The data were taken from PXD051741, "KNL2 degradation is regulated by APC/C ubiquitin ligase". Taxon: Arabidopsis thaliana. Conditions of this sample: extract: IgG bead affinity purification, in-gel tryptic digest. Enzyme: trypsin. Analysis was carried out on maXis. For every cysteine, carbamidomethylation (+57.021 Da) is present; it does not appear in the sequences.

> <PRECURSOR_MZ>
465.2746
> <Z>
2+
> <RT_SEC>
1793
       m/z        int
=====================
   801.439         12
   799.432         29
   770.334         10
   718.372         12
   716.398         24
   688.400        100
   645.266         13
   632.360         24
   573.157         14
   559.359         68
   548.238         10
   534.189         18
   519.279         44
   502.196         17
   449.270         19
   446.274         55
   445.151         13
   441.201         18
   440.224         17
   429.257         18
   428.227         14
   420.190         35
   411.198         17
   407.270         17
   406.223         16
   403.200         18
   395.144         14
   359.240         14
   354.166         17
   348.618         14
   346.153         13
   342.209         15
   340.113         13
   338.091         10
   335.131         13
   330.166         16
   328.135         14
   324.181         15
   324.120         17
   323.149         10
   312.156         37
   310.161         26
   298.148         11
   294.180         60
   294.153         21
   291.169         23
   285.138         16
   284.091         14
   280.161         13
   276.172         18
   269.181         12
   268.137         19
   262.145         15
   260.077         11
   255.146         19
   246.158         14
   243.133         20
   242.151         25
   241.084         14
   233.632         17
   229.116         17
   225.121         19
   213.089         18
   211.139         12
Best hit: LQELSIAR
ID confidence: 98%
Mods: none; Formula: C40H72N12O13; Theoretical neutral mass: 928.5342 Da; Mass error: +0.5 ppm; Cleavages seen: 5 of 7; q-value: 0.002; Neutral mass: 928.535 Da; Order not fixed by the main ion series: L1-Q2, A7-R8
Explained peaks:
ion	m/z
y6	688.40
y5	559.36
y4	446.27
int. ELS-H2O	312.16
y7-NH3	799.43
b2	242.15
b2-NH3	225.12
b3-NH3	354.17
int. ELS	330.17
y2	246.16
y3	359.24